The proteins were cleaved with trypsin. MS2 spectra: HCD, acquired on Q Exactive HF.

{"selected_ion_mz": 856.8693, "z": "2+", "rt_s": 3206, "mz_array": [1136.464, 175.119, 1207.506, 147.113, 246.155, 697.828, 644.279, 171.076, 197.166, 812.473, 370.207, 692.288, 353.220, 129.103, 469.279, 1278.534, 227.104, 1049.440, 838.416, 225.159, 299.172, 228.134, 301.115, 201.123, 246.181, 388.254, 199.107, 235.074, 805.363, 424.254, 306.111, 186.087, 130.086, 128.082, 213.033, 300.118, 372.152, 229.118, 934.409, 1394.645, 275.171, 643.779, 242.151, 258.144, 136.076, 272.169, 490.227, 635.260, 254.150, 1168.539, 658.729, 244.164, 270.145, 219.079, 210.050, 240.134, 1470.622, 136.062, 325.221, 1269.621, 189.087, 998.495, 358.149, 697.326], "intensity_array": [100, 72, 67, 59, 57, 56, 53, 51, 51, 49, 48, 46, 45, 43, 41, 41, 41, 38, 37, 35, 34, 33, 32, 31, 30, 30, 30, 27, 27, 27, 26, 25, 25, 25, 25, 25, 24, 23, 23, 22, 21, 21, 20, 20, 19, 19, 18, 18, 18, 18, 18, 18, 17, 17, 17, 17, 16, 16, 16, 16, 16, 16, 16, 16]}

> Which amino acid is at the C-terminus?
That is arginine (R).

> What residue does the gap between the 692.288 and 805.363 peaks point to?
The distance between the peaks is 113.075, which fits the residue mass of leucine or isoleucine (L/I), 113.084.

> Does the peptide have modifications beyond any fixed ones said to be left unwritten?
Yes, it has oxidation on M4.

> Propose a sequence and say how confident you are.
{"LSSM[Oxidation]AASDEISDEDAR": "99%"}

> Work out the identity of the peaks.
175.119 y1, 201.123 b2, 246.155 y2, 270.145 b3-18, 306.111 SM[Oxidation]A internal, 490.227 y4, 692.288 y6, 805.363 y7, 934.409 y8, 1049.440 y9, 1136.464 y10, 1207.506 y11, 1278.534 y12

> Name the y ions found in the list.
y1, y2, y4, y6, y7, y8, y9, y10, y11 and y12.